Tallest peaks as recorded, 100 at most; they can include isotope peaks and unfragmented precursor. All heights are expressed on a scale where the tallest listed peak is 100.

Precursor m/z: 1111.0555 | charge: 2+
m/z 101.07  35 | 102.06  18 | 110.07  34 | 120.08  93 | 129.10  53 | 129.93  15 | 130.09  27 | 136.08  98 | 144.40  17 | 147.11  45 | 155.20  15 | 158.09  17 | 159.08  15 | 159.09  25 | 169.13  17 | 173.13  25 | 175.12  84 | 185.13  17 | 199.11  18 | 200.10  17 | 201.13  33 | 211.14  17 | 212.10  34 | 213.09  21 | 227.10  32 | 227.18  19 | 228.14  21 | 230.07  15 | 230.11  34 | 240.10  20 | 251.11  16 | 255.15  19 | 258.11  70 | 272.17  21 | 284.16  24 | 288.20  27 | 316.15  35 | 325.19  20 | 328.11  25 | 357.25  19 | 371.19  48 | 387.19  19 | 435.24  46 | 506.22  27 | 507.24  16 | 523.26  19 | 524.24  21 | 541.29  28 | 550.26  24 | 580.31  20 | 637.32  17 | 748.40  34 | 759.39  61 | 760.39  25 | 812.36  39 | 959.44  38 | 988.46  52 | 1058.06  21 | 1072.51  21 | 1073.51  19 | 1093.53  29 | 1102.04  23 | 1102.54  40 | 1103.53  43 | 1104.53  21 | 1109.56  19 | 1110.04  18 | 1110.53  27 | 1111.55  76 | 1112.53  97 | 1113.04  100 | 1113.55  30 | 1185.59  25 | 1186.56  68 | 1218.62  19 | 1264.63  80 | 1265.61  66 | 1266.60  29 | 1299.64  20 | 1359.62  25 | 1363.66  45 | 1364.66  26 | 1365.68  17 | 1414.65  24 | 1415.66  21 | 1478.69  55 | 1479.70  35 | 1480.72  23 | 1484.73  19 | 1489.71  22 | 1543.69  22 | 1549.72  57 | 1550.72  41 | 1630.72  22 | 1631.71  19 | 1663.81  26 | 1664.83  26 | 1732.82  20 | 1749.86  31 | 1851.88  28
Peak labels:
y1	175.12
y5	541.29
y7	759.39
y9	988.46
y11	1264.63
y12	1363.66
y13	1478.69
y14	1549.72
y16	1749.86
b2	258.11
b3	371.19
y1-NH3	158.09
y16-NH3	1732.82
b2-H2O	240.10
b10-NH3	1103.53
b15-NH3	1663.81
a1	101.07
a2	230.11
precursor-H2O++	1102.04
precursor-NH3++	1102.54
GT internal	159.08
SL-CO internal	173.13
LA internal	185.13
SL internal	201.13
IN internal	228.14
YIND internal	506.22
imm. E	102.06
imm. H	110.07
imm. F	120.08
imm. Y	136.08
y7 isotope	760.39
b10-NH3 isotope	1104.53
y12 isotope	1364.66
y13 isotope	1479.70
y13 2nd isotope	1480.72
y14 isotope	1550.72
Putative IDs: {"QELTSLADVYINDAFGTAHR": 0.99}
Molecular formula: C97H149N27O33
Theoretical neutral mass: 2220.0811 Da
Precursor mass error: +6.9 ppm
Matched intensity: 44%
Backbone bonds with an ion: 11 of 19
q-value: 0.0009
Protein: Phosphoglycerate kinase (PGK1, P46273)
Position in protein: 151-170
Taxon: Candida albicans
Precursor neutral mass: 2220.096 Da
Residues whose order the peaks leave open: Q1-E2, S5-L6, Y10-I11, N12-D13, A14-F15, G16-H19

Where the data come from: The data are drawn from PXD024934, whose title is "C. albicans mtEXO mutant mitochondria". Sample source (organism): Candida albicans. Experimental condition: material: isolated mitochondria; extract: FASP trypsin digest. Cleaved with trypsin. The instrument was LTQ Orbitrap Elite, and the fragmentation method was HCD.